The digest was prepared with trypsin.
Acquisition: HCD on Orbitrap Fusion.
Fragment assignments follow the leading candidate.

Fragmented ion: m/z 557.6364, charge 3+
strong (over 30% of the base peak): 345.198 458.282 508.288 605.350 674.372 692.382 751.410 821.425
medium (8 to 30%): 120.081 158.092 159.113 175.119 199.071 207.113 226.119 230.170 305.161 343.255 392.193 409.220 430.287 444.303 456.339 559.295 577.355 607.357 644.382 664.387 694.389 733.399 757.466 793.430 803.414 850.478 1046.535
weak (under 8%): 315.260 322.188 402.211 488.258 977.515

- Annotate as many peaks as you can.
  y1 = 175.12, y2 = 322.19, y3 = 409.22, y4 = 508.29, y5 = 607.36, y6 = 694.39, y7 = 751.41, y8 = 850.48, b1 = 345.20, b2 = 458.28, b3 = 605.35, b4 = 692.38, b5 = 821.43, b7 = 977.52, y1-NH3 = 158.09, y2-NH3 = 305.16, y3-NH3 = 392.19, y7-H2O = 733.40, b4-H2O = 674.37, b5-H2O = 803.41, b8-H2O = 1046.54, a2 = 430.29, a3 = 577.36, a4 = 664.39, a5 = 793.43, imm. F = 120.08, intact tag = 230.17

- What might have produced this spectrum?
  [+229.1629]-DIFSEVGSVVSFR (0.99)